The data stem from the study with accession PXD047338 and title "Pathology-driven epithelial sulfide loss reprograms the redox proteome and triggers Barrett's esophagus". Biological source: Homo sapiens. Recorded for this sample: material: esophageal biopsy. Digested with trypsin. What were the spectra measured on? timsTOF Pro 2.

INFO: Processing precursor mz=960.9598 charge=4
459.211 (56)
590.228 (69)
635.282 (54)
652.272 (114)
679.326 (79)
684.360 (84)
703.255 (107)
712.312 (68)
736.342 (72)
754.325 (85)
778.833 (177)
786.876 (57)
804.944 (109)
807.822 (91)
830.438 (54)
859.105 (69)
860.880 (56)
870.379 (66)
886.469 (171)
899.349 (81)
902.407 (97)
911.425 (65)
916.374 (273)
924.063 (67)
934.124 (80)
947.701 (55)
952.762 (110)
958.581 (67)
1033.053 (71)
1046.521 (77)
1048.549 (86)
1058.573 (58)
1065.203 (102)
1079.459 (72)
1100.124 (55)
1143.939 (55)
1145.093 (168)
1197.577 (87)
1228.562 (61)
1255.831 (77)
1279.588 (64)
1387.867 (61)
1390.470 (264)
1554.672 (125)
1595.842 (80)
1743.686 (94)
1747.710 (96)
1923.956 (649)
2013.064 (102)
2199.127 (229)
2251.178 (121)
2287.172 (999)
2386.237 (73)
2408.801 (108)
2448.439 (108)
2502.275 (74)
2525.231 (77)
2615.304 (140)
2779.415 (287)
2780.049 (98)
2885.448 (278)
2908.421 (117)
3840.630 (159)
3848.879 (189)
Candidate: YM[+15.9949]NNITYYFDNVSSTELYSVDQELLKDYIKR
Certainty: 60%
Marked peaks:
mz,ion
2287.17,y19
2386.24,y20
2615.30,y22
652.27,b5
916.37,b7
1048.55,y17-NH3++
2908.42,y24-NH3
899.35,b7-NH3